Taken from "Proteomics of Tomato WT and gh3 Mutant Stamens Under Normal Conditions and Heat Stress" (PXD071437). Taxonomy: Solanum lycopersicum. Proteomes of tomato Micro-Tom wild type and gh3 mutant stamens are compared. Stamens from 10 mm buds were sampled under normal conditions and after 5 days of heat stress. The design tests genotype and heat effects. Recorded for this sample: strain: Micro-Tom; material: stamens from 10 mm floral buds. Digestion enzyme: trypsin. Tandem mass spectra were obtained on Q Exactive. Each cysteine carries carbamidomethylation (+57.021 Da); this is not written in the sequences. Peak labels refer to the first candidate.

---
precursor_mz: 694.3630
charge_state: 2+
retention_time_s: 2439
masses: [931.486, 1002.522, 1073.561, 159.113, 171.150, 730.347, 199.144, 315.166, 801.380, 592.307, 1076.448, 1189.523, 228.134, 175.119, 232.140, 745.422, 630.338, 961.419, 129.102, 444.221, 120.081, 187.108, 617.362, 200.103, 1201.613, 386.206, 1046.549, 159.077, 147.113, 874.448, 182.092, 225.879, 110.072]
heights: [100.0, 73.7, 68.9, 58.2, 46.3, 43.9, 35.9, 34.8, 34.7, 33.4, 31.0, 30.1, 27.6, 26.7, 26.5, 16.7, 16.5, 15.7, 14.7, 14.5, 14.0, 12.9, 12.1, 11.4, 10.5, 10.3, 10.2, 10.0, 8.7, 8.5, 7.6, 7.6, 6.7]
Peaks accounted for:
175.12	y1 +R
617.36	y5
745.42	y6 +Q
931.49	y8 +GE
1002.52	y9 +A
1073.56	y10 +A
1201.61	y11 +Q
187.11	b2 +SV
315.17	b3 +Q
386.21	b4 +A
592.31	y11-H2O²⁺
159.11	a2
200.10	internal-QA
228.13	internal-VQ
Top hit: SVQAAGEQETLVR
Confidence: near certain
Alternatives: none
Modified residues: none
Elemental formula: C57H98N18O22
Precursor mass error: +0.8 ppm
Intensity explained: 56%
Bonds covered: 7 of 12
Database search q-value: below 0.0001
Source protein: AP-1 complex subunit gamma (LOC101256586, A0A3Q7GBQ6)
Protein positions: 466-478
Residues the ladder does not order: S1-V2, G6-E7, E9-V12